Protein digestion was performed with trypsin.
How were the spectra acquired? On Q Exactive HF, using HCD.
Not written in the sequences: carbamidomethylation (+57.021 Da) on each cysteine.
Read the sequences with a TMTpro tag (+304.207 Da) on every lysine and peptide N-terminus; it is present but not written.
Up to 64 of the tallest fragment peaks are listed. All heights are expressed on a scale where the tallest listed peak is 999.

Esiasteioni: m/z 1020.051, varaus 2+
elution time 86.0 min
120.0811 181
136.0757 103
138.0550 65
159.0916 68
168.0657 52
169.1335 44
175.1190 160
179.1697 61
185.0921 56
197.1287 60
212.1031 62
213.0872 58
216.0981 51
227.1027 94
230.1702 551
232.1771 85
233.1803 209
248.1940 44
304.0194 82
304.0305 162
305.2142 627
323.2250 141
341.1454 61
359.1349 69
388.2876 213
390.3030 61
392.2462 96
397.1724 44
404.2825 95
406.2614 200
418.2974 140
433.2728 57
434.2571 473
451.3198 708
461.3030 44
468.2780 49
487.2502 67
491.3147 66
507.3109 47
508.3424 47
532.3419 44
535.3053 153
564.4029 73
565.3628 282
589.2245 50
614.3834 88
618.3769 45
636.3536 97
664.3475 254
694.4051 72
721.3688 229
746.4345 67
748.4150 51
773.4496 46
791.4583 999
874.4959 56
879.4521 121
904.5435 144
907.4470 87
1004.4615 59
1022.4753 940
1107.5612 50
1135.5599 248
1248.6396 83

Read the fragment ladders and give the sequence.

The 2+ precursor at m/z 1020.051 corresponds to a neutral mass of 2038.087 Da.

Series: y; read from: C-terminus; start: water plus a proton (19.018):
y1 451.3198: +432.3020 = K(+304.21)
y2 565.3628: +114.0430 = N
y3 694.4051: +129.0423 = E
y4 791.4583: +97.0532 = P
y5 904.5435: +113.0852 = L/I
Remainder from the last y ion to MH+: 1134.55 = an unassigned stretch

b series from the N-terminal end, starting value H+ (1.007):
b1 434.2571: +433.2498 = E with the terminal +304.21
b2 535.3053: +101.0482 = T
b3 664.3475: +129.0422 = E
b4 721.3688: +57.0213 = G
b5 907.4470: +186.0782 = W
b6 1022.4753: +115.0283 = D
b7 1135.5599: +113.0846 = L/I
b8 1248.6396: +113.0797 = L/I

Record: peptide ETEGWDILPENK, matched; mass 2038.087 Da, calculated. Caveat: nothing in these steps tells L from I.

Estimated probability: 99%
Annotated peaks:
* 159.0916 = imm. W
* 227.1027 = internal PE
* 305.2142 = intact tag
* 341.1454 = internal PEN
* 359.1349 = internal GWD
* 406.2614 = a1
* 434.2571 = b1
* 451.3198 = y1
* 507.3109 = a2
* 535.3053 = b2
* 565.3628 = y2
* 636.3536 = a3
* 664.3475 = b3
* 694.4051 = y3
* 721.3688 = b4
* 773.4496 = y4-H2O
* 791.4583 = y4
* 879.4521 = a5
* 904.5435 = y5
* 907.4470 = b5
* 1004.4615 = b6-H2O
* 1022.4753 = b6
* 1107.5612 = a7
* 1135.5599 = b7
* 1248.6396 = b8